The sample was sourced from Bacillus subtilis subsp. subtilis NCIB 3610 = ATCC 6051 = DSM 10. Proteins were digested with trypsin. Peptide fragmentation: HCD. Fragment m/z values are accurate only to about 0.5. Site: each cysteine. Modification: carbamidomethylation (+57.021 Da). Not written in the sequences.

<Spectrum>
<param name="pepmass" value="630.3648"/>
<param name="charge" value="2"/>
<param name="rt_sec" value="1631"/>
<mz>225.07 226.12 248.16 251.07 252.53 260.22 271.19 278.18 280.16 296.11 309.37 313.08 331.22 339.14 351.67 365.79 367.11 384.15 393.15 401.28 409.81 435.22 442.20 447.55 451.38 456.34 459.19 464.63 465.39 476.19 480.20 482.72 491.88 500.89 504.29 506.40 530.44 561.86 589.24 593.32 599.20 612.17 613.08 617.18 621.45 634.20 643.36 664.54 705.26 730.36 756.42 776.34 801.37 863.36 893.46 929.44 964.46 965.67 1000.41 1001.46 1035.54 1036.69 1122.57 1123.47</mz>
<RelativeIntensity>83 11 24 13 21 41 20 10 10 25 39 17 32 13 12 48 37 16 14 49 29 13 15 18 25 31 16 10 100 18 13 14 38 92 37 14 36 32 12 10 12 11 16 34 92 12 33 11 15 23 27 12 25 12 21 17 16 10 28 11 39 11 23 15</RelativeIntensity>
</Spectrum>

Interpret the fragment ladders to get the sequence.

Neutral mass 1258.715 Da (precursor m/z 630.3648, 2+).

y ions: C-terminus first, starting mass water plus a proton (19.018):
y2 260.22: +241.20 = possibly K/Q + L/I
y3 331.22: +71.00 = A
y4 459.19: +127.97 = K/Q
y5 530.44: +71.25 = A
y6 643.36: +112.92 = L/I
y7 756.42: +113.06 = L/I
y8 893.46: +137.04 = H
y9 964.46: +71.00 = A
y10 1035.54: +71.08 = A
y11 1122.57: +87.03 = S
Remaining mass between the last y ion and MH+: 137.15 = H

b ions, from the N-terminus, starting at a proton (1.007):
b2 225.07: +224.06 = possibly H + S
b3 296.11: +71.04 = A
b4 367.11: +71.00 = A
b5 504.29: +137.18 = H
b6 617.18: +112.89 = L/I
b7 730.36: +113.18 = L/I
b8 801.37: +71.01 = A
b9 929.44: +128.07 = K/Q
b10 1000.41: +70.97 = A
Remainder from the last b ion to MH+ minus water: 241.30 = possibly K/Q + L/I

These steps get as far as HSAAHLLA(K/Q)A<gap 241.20>, leaving the gaps open. L is written for L/I.

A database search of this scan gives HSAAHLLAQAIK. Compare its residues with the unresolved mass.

IK accounts for the 241.20 gap (calc. 241.179).
The peptide's calculated mass is 1258.715 Da.

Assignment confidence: 0.99
Marked peaks: 260.22 -> y2, 331.22 -> y3, 459.19 -> y4, 530.44 -> y5, 643.36 -> y6, 756.42 -> y7, 893.46 -> y8, 964.46 -> y9, 482.72 -> y9^2+, 1035.54 -> y10, 1122.57 -> y11, 561.86 -> y11^2+, 225.07 -> b2, 296.11 -> b3, 367.11 -> b4, 504.29 -> b5, 617.18 -> b6, 309.37 -> b6^2+, 730.36 -> b7, 365.79 -> b7^2+, 801.37 -> b8, 401.28 -> b8^2+, 929.44 -> b9, 465.39 -> b9^2+, 1000.41 -> b10, 500.89 -> b10^2+, 442.20 -> y4-NH3, 599.20 -> b6-H2O, 339.14 -> a4, 476.19 -> a5, 589.24 -> a6, 621.45 -> precursor-H2O^2+, 1001.46 -> b10 isotope, 1036.69 -> y10 isotope, 1123.47 -> y11 isotope